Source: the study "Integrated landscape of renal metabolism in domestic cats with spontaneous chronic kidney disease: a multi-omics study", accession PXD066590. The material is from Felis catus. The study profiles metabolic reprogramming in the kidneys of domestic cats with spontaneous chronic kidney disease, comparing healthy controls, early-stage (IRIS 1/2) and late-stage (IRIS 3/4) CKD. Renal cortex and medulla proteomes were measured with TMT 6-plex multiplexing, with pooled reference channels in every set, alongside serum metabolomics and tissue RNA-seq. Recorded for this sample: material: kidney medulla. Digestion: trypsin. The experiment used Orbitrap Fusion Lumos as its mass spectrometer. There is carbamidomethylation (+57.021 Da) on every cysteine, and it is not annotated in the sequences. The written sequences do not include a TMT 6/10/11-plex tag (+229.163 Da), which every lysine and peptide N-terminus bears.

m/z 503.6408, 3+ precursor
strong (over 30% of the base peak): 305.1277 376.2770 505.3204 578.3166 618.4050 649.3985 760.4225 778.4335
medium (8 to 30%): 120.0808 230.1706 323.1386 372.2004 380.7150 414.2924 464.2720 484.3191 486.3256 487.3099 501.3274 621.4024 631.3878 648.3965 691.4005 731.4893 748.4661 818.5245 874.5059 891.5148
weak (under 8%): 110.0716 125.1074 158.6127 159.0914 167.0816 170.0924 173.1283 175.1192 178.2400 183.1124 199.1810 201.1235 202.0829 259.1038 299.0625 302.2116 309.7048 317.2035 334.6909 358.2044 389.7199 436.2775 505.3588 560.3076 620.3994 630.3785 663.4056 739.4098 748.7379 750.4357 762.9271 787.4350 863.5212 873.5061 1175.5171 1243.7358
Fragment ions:
* 120.0808 = Imm-F
* 173.1283 = internal LS-CO
* 183.1124 = internal LS-H2O
* 201.1235 = internal LS
* 230.1706 = intact tag
* 309.7048 = y3^2+
* 317.2035 = b1
* 376.2770 = y1
* 436.2775 = a2
* 464.2720 = b2
* 487.3099 = y2-H2O
* 505.3204 = y2
* 560.3076 = b3-H2O
* 578.3166 = b3
* 618.4050 = y3
* 663.4056 = a4
* 691.4005 = b4
* 731.4893 = y4
* 750.4357 = a5
* 760.4225 = b5-H2O
* 778.4335 = b5
* 818.5245 = y5
* 863.5212 = a6
* 873.5061 = b6-H2O
* 891.5148 = b6
Candidate: SFNLSLLEK
ID confidence: 99%
Mods: only the fixed ones | Formula: C64[13C]8H119N13[15N]2O19 | Precursor error: -0.7 ppm | Bond coverage: 8 of 8 | From protein: Acylamino-acid-releasing enzyme (RNF123, A0ABI7ZM50) | Observed mass: 1507.901 Da